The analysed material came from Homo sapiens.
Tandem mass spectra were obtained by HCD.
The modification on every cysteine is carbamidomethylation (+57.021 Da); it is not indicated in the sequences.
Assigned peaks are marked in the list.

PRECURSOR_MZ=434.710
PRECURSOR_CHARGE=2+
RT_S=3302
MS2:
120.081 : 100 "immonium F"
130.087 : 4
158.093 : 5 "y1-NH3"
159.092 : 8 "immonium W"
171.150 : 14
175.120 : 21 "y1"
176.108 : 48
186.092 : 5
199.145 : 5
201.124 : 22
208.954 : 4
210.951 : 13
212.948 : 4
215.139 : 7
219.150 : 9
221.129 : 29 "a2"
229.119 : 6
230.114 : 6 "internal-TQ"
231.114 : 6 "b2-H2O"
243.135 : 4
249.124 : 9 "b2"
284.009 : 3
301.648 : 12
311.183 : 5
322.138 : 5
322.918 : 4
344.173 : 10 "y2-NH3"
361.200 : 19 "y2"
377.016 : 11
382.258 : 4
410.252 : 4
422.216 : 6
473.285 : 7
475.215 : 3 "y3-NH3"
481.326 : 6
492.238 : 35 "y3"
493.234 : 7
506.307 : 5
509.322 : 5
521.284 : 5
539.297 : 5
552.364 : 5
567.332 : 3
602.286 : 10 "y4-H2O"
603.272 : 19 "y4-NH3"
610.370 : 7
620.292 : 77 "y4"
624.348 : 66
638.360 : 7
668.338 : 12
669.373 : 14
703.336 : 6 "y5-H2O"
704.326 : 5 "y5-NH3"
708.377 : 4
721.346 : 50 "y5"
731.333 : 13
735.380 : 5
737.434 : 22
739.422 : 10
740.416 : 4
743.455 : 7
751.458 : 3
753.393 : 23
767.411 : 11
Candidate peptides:
1. FTQMWR | 0.90
Modifications: none | Calculated mass: 867.4061 Da | Explained intensity: 48% | Protein match: Amine oxidase [copper-containing] 2 (AOC2, O75106) | Taxon: Homo sapiens | Order not fixed by the main ion series: none